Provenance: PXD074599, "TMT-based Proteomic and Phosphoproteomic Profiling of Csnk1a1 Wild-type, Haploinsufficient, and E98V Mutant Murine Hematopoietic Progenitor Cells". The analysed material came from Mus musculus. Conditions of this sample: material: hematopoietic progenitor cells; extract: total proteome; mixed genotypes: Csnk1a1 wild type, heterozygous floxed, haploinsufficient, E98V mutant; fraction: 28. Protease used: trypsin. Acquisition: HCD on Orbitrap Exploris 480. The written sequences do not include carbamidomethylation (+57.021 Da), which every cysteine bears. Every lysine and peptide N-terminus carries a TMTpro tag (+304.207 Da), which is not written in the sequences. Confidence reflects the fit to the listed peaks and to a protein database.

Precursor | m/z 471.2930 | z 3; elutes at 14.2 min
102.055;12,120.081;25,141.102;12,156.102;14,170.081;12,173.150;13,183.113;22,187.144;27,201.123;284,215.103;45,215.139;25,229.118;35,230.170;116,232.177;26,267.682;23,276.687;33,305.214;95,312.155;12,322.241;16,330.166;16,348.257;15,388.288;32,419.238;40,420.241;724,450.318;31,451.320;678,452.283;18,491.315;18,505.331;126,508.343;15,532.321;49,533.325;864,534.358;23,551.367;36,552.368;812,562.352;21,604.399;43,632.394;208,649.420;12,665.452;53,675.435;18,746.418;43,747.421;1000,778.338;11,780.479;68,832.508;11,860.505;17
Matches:
#1 DLVDITK, very strong, 99%
Mods: only the fixed ones
Calculated mass: 1410.8579 Da
Bond coverage: 6 of 6
Protein: General transcription factor IIF subunit 2 (Gtf2f2, Q8R0A0)
Organism: Mus musculus
Precursor neutral mass: 1410.857 Da
Order not fixed by the main ion series: none
Peak identities: 187.144 (int IT-28); 201.123 (int DI-28); 215.103 (int VD); 215.139 (int IT); 229.118 (int DI); 267.682 (y2-18^2); 276.687 (y2^2); 305.214 (cleaved tag); 312.155 (int DIT-18); 330.166 (int DIT); 420.241 (b1); 451.320 (y1); 505.331 (a2); 533.325 (b2); 534.358 (y2-18); 552.368 (y2); 604.399 (a3); 632.394 (b3); 665.452 (y3); 747.421 (b4); 780.479 (y4); 832.508 (a5); 860.505 (b5)